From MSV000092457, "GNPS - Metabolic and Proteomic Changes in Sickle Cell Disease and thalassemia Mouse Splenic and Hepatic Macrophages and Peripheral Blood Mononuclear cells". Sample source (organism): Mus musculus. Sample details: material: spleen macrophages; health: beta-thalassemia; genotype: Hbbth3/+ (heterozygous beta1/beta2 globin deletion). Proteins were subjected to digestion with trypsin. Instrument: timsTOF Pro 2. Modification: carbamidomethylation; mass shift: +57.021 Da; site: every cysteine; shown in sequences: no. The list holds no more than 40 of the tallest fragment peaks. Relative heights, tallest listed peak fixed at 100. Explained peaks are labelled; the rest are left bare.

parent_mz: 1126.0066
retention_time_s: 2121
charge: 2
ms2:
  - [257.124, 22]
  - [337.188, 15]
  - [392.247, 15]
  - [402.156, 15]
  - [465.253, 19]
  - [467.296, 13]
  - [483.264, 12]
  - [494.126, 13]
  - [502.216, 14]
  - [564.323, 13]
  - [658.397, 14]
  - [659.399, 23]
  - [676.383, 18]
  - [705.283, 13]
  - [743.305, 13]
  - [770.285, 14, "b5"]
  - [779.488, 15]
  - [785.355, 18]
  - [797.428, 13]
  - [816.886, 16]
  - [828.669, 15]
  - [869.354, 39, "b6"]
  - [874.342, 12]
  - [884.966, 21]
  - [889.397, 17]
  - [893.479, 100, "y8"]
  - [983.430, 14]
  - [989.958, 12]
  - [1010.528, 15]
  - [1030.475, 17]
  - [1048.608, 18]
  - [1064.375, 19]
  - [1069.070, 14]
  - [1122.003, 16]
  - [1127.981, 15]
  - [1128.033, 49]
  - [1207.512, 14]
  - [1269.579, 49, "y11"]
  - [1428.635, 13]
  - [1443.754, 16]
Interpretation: YLCW(+31.99)DVLCTDPPVVDNPR
Posterior probability: 35%
Other contenders: anything else [65%]
Precursor neutral mass: 2249.999 Da